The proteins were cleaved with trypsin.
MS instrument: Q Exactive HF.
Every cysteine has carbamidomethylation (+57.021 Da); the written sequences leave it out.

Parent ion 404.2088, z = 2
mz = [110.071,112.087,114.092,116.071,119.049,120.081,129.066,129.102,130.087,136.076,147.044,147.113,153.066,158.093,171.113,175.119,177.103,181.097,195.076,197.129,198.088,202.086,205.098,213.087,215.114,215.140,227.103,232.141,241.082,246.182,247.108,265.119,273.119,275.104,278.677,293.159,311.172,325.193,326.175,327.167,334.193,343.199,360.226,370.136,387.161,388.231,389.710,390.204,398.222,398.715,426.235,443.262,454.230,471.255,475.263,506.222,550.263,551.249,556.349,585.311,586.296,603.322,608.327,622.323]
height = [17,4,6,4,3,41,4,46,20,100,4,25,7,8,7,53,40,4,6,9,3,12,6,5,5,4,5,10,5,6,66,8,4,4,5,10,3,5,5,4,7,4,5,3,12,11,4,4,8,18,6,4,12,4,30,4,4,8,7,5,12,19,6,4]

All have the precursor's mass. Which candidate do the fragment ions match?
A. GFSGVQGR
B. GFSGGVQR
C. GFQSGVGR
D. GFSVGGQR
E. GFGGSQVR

C, which is GFQSGVGR. Count the b and y ions that match: 4 for A, 3 for B, 6 for C, 3 for D and 3 for E.

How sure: 98%
Fragment assignments: imm. R-NH3 (112.087) | imm. F (120.081) | y1-NH3 (158.093) | y1 (175.119) | a2 (177.103) | b2 (205.098) | y2-NH3 (215.114) | y2 (232.141) | int(QSG) (273.119) | y6-H2O^2 (293.159) | y4 (388.231) | y5 (475.263) | y6-H2O (585.311) | y6-NH3 (586.296) | y6 (603.322)